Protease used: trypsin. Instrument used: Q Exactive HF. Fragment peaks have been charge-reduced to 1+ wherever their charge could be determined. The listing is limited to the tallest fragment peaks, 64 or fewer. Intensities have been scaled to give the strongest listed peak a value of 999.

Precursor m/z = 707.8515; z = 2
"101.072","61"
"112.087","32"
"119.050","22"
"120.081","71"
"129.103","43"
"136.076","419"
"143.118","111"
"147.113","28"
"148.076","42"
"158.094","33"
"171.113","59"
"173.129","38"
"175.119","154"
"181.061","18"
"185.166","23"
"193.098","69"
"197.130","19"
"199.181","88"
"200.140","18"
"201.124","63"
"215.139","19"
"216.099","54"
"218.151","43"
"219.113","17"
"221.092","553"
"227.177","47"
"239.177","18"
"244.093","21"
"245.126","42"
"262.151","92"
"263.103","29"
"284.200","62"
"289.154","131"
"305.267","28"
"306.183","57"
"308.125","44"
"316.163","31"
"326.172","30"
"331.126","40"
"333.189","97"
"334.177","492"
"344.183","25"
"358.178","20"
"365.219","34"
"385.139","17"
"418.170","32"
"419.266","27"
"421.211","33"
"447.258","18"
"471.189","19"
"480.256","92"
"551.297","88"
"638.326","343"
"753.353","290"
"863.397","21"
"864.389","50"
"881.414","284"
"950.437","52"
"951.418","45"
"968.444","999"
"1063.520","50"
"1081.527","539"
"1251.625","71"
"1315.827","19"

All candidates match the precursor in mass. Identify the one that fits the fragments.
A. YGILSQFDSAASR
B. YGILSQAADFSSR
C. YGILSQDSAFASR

It is C, YGILSQDSAFASR. Ion matches (b and y): 11 for A, 10 for B and 14 for C.

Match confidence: 99%
Fragment annotation: y1 = 175.119, y2 = 262.151, y3 = 333.189, y4 = 480.256, y5 = 551.297, y6 = 638.326, y7 = 753.353, y8 = 881.414, y9 = 968.444, y10 = 1081.527, y12 = 1251.625, b2 = 221.092, b3 = 334.177, b4 = 447.258, y1-NH3 = 158.094, y2-NH3 = 245.126, y8-H2O = 863.397, y8-NH3 = 864.389, y9-H2O = 950.437, y9-NH3 = 951.418, y10-H2O = 1063.520, b3-H2O = 316.163, a2 = 193.098, a3 = 306.183, a4 = 419.266, int(GI-CO) = 143.118, int(GI) = 171.113, int(LS-CO) = 173.129, int(IL-CO) = 199.181, int(LS) = 201.124, int(SQ) = 216.099, int(AF) = 219.113, int(IL) = 227.177, int(QD) = 244.093, int(SQD) = 331.126, immonium Q = 101.072, immonium R-NH3 = 112.087, immonium F = 120.081, immonium Y = 136.076